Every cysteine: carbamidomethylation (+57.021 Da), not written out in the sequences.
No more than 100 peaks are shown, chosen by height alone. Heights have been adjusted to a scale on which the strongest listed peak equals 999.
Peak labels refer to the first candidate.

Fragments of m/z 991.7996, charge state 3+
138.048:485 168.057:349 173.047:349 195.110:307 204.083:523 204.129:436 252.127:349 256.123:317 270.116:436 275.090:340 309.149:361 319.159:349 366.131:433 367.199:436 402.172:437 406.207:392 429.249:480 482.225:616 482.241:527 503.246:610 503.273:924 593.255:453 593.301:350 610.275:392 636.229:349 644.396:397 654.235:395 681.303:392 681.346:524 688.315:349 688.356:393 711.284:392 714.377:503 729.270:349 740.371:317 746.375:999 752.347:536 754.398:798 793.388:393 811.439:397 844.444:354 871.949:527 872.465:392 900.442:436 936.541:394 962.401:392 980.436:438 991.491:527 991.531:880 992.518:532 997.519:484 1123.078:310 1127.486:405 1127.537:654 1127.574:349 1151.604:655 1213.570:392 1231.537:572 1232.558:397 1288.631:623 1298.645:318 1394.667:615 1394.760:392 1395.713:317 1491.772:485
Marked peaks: y3 +DGK at 319.159, y4 +Y at 482.225, y5 +Q at 610.275, y7 +AA at 752.347, y14 at 1394.667, y15^2 +P at 746.375, y19^2 at 900.442, y24^2 at 1123.078, b8 at 729.270, b14 at 1231.537, y5-NH3 at 593.255, b7-H2O at 654.235, b11-H2O at 962.401, internal PGPPG at 406.207
Top hit: DGEDGPTGPPGPPGPPGPPGLGGNFAAQYDGK
Assignment confidence: good, 90%
PTMs: none; Elemental formula: C131H189N35O45; Explained intensity: 23%; Bonds covered: 9 of 31; Protein: Collagen alpha-2(I) chain (COL1A2, P08123); Species: Homo sapiens

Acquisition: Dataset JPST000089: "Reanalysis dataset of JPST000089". Organism of origin: Homo sapiens. Recorded for this sample: strain: TIG-120; material: dermal fibroblast cells. Proteolysis was carried out with trypsin. Recorded on TripleTOF 5600.